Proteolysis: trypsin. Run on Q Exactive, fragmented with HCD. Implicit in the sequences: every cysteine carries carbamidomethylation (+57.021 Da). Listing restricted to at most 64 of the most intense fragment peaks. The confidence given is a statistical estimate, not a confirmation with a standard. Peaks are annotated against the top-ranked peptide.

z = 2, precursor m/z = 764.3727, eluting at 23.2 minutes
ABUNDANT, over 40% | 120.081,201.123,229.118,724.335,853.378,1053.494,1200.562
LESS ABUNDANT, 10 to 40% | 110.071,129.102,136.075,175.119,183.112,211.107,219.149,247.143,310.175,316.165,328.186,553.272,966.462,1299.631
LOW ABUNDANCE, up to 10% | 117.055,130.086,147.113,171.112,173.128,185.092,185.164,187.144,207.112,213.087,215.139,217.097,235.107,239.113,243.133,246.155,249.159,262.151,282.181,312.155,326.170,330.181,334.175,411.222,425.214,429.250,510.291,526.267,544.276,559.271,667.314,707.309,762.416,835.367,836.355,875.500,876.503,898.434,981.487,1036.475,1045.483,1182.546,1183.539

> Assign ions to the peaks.
y1 = 175.119, y2 = 262.151, y3 = 425.214, y5 = 553.272, y6 = 667.314, y7 = 724.335, y8 = 853.378, y9 = 966.462, y10 = 1053.494, y11 = 1200.562, y12 = 1299.631, b2 = 229.118, b3 = 328.186, y7-NH3 = 707.309, y8-H2O = 835.367, y8-NH3 = 836.355, y10-NH3 = 1036.475, y11-H2O = 1182.546, y11-NH3 = 1183.539, b2-H2O = 211.107, b3-H2O = 310.175, b5-H2O = 544.276, a2 = 201.123, int. FS-CO = 207.112, int. IE-CO = 215.139, int. FS-H2O = 217.097, int. VF-CO = 219.149, int. FS = 235.107, int. IE = 243.133, int. VF = 247.143, int. VFS-H2O = 316.165, int. VFS = 334.175, Imm-F = 120.081, Imm-Y = 136.075

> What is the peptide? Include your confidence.
EVVFSIEGNGAYSR
Conf.: high

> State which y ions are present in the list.
y1, y2, y3, y5, y6, y7, y8, y9, y10, y11 and y12.

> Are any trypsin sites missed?
No missed sites.

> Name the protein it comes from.
Peptide chain release factor 1 (prfA, A3DIL4, Acetivibrio thermocellus), residues 160 to 173.